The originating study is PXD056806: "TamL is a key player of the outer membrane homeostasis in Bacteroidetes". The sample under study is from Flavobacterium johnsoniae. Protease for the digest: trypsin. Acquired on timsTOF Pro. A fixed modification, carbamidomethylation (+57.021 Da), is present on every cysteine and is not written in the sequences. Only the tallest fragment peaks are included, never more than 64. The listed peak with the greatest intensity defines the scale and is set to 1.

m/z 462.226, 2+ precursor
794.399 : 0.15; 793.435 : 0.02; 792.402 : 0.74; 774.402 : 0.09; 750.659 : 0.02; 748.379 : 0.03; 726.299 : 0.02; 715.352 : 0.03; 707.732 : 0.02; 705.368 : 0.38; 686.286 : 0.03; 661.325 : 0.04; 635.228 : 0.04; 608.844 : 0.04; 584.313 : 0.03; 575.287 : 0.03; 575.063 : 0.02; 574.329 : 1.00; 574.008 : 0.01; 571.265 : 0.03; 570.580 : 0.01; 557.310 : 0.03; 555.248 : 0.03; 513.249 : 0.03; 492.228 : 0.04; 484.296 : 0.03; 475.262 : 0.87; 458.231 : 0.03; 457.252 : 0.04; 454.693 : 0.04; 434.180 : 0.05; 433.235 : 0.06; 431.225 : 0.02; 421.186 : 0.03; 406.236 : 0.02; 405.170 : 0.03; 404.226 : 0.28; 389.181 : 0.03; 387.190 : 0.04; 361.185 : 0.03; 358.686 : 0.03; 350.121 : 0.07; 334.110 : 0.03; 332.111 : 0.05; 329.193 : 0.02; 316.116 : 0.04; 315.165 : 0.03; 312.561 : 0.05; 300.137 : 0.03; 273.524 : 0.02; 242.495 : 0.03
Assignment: MSMVAGTAR
Est. probability: 99%
Chemical formula: C36H66N12O12S2 | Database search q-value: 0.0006 | Source protein: Large ribosomal subunit protein uL11 (rplK, A5FIK2) | Location: 125-133
Annotation:
329.193  y3-H2O
332.111  b3-H2O
350.121  b3
404.226  y4
457.252  y5-H2O
458.231  y5-NH3
475.262  y5
557.310  y6-NH3
574.329  y6
705.368  y7
774.402  y8-H2O
792.402  y8